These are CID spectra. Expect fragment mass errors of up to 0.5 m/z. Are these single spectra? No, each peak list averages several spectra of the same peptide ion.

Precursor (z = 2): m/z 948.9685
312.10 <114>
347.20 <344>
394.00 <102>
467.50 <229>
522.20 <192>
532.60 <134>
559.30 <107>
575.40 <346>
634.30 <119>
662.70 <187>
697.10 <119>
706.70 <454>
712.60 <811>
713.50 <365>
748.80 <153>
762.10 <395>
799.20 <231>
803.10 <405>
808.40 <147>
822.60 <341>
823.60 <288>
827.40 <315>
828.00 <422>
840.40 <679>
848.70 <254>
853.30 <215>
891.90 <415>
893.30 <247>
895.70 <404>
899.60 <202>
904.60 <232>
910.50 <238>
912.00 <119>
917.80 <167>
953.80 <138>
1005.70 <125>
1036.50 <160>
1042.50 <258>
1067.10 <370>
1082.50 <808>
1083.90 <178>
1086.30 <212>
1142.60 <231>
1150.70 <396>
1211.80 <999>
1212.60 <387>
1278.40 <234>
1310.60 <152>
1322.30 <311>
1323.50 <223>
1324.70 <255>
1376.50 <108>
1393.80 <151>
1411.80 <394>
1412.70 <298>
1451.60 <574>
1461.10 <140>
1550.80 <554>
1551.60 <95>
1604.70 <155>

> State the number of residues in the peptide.
Residues: 16.

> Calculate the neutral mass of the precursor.
With 1.00728 as the proton mass, (m/z − 1.00728) × 2 = 1895.922 Da.

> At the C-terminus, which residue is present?
Arginine (R).

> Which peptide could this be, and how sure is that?
NELESLEELQHEVATR (very strong, 99%)

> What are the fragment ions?
347.20	y3
575.40	y5
706.70	y12++
712.60	y6
713.50	y6 M+1
827.40	y14++
840.40	y7
891.90	y15++
1082.50	y9
1211.80	y10
1324.70	y11
1393.80	y12-H2O
1411.80	y12
1412.70	y12 M+1
1451.60	b12
1550.80	b13
1604.70	b14-NH3

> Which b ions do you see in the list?
b12 and b13.

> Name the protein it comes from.
Structural maintenance of chromosomes protein 3 (psm3, O42649), residues 887 to 902.

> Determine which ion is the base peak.
The ion y10 gives the peak at m/z 1211.80; it corresponds to the last 10 residues (EELQHEVATR), charge 1+.

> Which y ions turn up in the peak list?
y3, y5, y6, y7, y9, y10, y11, y12, y14 and y15.